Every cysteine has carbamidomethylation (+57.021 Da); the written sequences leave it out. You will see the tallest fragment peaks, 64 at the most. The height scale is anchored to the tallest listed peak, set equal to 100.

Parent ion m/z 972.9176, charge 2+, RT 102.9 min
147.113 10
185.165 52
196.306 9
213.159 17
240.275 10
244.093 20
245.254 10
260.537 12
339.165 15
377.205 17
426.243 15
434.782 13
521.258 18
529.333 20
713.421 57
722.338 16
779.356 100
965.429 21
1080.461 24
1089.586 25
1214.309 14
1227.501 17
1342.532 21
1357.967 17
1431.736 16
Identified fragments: 779.356 [y(8)]; 185.165 [a(2)]; 1080.461 [y(10)]; 1342.532 [y(12)]; 965.429 [y(9)]; 244.093 [internal DQ]; 521.258 [y(5)]; 213.159 [b(2)]; 377.205 [y(3)]; 1227.501 [y(11)]; 722.338 [y(7)]; 147.113 [y(1)]
Leading candidate: LVDQFDM[+15.9949]DWGSNSGTEK (confidence 99%)
Chemical formula: C82H121N21O32S
Mass error: -0.0 ppm
Matched intensity: 59%
Bond coverage: 10 of 16
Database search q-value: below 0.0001
Protein: diguanylate cyclase (B9G79_11600, A0A1Z3N9L6)
Location: 8-24
Species: Bdellovibrio bacteriovorus

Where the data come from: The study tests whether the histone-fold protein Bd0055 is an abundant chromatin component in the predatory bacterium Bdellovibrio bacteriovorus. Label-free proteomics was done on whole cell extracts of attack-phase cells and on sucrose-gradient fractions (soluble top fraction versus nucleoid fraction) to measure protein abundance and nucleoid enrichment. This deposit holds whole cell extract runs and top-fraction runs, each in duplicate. Recorded for this sample: organism: Bdellovibrio bacteriovorus; material: cells; extract: whole cell extract; method: Q Exactive, HCD, 120 min gradient. enzyme=trypsin. The experiment used HCD for fragmentation.